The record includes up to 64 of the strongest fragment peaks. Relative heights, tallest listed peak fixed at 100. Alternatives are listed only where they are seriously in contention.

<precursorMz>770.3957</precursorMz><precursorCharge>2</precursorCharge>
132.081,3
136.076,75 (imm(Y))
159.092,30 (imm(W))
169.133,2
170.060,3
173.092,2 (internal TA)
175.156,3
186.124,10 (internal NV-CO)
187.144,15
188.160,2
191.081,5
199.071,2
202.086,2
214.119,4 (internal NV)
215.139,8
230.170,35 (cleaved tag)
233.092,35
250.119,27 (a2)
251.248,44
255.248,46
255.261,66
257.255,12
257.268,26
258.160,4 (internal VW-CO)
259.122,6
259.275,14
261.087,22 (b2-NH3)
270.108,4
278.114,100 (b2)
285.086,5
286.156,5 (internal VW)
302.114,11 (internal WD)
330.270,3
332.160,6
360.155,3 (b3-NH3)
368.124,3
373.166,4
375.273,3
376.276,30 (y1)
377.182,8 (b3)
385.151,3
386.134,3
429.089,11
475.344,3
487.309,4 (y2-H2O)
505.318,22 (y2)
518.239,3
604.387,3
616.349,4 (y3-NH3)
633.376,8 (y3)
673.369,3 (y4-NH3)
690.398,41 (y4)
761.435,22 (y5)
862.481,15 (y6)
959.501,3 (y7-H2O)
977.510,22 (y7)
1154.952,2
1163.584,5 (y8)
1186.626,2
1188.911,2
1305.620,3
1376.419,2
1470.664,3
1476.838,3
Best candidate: YNVWDTAGQEK(tmt)
Estimated probability: 90%
Monoisotopic mass: 1538.7568 Da
Bonds covered: 9 of 10
Taxon: Cyprinodon variegatus
Precursor neutral mass: 1538.777 Da
Residues the ladder does not order: Y1-N2

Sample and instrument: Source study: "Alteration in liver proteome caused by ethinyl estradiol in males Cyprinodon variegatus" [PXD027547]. Sample organism: Cyprinodon variegatus. Recorded for this sample: run type: fraction series; material: liver; sex: male; TMT mix: 5 ethinyl estradiol 100 ng/L pools and 5 solvent control (DMSO) pools; time: 7 days exposure. The digestion used trypsin. Instrument used: LTQ Orbitrap Elite.